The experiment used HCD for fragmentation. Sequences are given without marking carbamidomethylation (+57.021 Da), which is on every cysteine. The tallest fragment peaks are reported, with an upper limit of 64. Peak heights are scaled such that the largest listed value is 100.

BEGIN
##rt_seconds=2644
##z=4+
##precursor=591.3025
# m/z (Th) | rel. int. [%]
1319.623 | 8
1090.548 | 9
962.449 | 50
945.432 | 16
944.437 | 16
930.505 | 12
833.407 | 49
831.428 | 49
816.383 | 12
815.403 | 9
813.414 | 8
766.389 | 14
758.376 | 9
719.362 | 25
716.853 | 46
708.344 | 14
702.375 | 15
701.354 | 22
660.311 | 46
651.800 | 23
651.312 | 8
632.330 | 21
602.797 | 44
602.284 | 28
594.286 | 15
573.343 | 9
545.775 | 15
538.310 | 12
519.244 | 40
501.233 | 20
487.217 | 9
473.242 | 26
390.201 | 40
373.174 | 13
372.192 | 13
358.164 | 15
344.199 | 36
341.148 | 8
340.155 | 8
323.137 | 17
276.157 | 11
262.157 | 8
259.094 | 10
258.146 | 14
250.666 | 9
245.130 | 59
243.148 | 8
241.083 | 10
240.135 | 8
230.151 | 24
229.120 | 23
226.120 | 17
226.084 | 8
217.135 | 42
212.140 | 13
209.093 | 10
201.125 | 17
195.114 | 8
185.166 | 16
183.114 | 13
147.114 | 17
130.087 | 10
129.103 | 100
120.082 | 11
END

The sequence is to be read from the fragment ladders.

Precursor m/z = 591.3025, charge = 4+, neutral mass = 2361.181 Da.

Take water plus a proton (19.018) as the start and read the y series from the C-terminus:
y1 147.114: +128.096 = K
y2 276.157: +129.043 = E
y3 390.201: +114.044 = N
y4 519.244: +129.043 = E
y5 632.330: +113.086 = L/I
y6 719.362: +87.032 = S
y7 833.407: +114.045 = N
y8 962.449: +129.042 = E
y9 1090.548: +128.099 = K
y11 1319.623: +229.075 = tentatively D + N, order unknown
MH+ exceeds the last y ion by 1042.57, corresponding to a gap that this step does not resolve

Reading from the N-terminal end, the b series starts at a proton (1.007):
b2 230.151: +229.144 = tentatively K + T, order unknown
b? 573.343: +343.192 = a gap that this step does not resolve
b? 831.428: +258.085 = a mass that would fit E + E
b? 930.505: +99.077 = V

From b 930.505, y 1319.623 and the neutral mass: 113.07 = L/I

Reading, N- to C-terminus: (229.144 Da)(343.192 Da)(258.085 Da)VL(229.075 Da)KENSLENEK (unresolved stretches are given as masses). Mass does not tell L from I, so L stands for either.

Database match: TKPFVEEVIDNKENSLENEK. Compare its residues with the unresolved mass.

- TK: calculated 229.143, observed 229.144
- PFV: calculated 343.190, observed 343.192
- EE: calculated 258.085, observed 258.085
- DN: calculated 229.070, observed 229.075
The whole peptide comes to 2361.170 Da, against 2361.181 measured.

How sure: confident, 99%
Peak annotations:
| m/z | ion |
|---|---|
| 120.082 | F immonium |
| 129.103 | y1-H2O |
| 130.087 | y1-NH3 |
| 147.114 | y1 |
| 183.114 | int(SL-H2O) |
| 201.125 | int(SL) |
| 212.140 | b2-H2O |
| 217.135 | int(PF-CO) |
| 229.120 | int(VE) |
| 230.151 | b2 |
| 241.083 | int(EE-H2O) |
| 243.148 | int(NK) |
| 245.130 | int(PF) |
| 258.146 | y2-H2O |
| 259.094 | int(EE) |
| 276.157 | y2 |
| 344.199 | int(PFV) |
| 358.164 | int(VEE) |
| 372.192 | y3-H2O |
| 373.174 | y3-NH3 |
| 390.201 | y3 |
| 473.242 | int(PFVE) |
| 487.217 | int(DNKE) |
| 501.233 | y4-H2O |
| 519.244 | y4 |
| 545.775 | y9++ |
| 573.343 | b5 |
| 594.286 | y10-NH3++ |
| 602.284 | int(PFVEE) |
| 602.797 | y10++ |
| 632.330 | y5 |
| 651.312 | y11-H2O++ |
| 651.800 | y11-NH3++ |
| 660.311 | y11++ |
| 701.354 | y6-H2O |
| 708.344 | y12-NH3++ |
| 716.853 | y12++ |
| 719.362 | y6 |
| 766.389 | y13++ |
| 813.414 | b7-H2O |
| 816.383 | y7-NH3 |
| 831.428 | b7 |
| 833.407 | y7 |
| 930.505 | b8 |
| 944.437 | y8-H2O |
| 945.432 | y8-H2O isotope |
| 962.449 | y8 |
| 1090.548 | y9 |
| 1319.623 | y11 |